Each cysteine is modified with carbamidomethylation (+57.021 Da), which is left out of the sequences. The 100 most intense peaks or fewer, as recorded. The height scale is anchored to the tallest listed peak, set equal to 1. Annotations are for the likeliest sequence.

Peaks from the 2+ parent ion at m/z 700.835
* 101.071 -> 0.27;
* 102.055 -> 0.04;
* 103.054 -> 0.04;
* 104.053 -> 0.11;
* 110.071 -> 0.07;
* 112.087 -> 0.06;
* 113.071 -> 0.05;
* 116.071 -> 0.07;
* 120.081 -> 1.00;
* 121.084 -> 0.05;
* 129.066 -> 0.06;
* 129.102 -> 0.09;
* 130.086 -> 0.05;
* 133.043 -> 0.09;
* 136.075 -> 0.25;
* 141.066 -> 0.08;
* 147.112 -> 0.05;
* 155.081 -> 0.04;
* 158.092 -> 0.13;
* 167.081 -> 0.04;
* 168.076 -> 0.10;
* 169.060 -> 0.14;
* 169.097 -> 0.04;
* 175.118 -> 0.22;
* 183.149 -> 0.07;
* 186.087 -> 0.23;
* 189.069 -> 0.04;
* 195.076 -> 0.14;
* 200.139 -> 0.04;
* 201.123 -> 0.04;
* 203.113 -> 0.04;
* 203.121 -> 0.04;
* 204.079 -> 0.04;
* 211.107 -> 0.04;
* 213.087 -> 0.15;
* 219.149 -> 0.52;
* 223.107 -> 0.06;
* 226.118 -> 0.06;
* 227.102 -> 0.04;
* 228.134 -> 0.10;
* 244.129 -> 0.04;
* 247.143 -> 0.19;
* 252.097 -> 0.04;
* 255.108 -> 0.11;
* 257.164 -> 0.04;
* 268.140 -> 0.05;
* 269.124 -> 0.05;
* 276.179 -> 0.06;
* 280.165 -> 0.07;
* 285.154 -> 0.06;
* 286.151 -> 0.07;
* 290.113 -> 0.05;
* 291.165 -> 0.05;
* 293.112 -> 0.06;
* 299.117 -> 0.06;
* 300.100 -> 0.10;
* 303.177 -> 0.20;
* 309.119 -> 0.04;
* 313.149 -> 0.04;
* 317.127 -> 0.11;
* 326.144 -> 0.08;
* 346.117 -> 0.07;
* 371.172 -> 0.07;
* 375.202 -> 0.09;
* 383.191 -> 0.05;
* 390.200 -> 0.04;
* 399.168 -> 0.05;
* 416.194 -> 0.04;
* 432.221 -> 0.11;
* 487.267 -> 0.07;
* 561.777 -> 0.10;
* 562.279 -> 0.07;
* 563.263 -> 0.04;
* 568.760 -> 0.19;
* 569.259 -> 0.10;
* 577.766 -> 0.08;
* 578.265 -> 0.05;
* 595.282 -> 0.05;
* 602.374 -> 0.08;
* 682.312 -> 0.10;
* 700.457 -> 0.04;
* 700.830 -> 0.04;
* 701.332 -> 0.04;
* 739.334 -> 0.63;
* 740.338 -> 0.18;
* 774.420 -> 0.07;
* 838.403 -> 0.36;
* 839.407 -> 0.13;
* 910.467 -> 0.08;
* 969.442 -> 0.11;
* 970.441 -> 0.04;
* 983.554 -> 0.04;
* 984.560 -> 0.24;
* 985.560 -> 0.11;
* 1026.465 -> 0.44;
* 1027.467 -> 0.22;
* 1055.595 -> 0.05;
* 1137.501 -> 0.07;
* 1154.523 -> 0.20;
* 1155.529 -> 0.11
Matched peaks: 101.071: imm Q, 102.055: imm E, 104.053: imm M, 112.087: imm R-NH3, 120.081: imm F, 121.084: imm F isotope, 136.075: imm Y, 158.092: y1-NH3, 175.118: y1, 186.087: int. QG, 189.069: int. GM, 200.139: int. VQ-CO, 219.149: a2, 226.118: int. VGS-H2O, 228.134: int. VQ, 244.129: int. VGS, 247.143: b2, 285.154: int. VQG, 286.151: y2-NH3, 293.112: int. YE, 303.177: y2, 317.127: int. QGM, 375.202: b3, 416.194: int. VQGM, 432.221: b4, 563.263: b5, 568.760: y10-H2O++, 569.259: y10-H2O++ isotope, 577.766: y10++, 578.265: y10++ isotope, 595.282: y4, 682.312: y5, 700.830: precursor++, 701.332: precursor++ isotope, 739.334: y6, 740.338: y6 isotope, 838.403: y7, 839.407: y7 isotope, 969.442: b9, 970.441: b9 isotope, 1026.465: y9, 1027.467: y9 isotope, 1137.501: y10-NH3, 1154.523: y10, 1155.529: y10 isotope
Proposed peptide: FVQGMVGSYEQR, 0.99
Calculated mass: 1399.6554 Da; Backbone bonds with an ion: 10 of 11; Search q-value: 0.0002; Source protein: Clc-like protein (Bm12399, A0A4E9FPL3); Location: 175-186; Neutral mass: 1399.655 Da; Residues the ladder does not order: F1-V2

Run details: The sample material stems from Brugia malayi. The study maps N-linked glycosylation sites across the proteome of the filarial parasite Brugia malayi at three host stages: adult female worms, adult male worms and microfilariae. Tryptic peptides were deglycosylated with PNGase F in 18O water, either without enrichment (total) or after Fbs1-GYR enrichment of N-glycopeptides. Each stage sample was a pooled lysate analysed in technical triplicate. Proteolytic enzyme: trypsin. Precursors were fragmented using HCD; instrument: Q Exactive.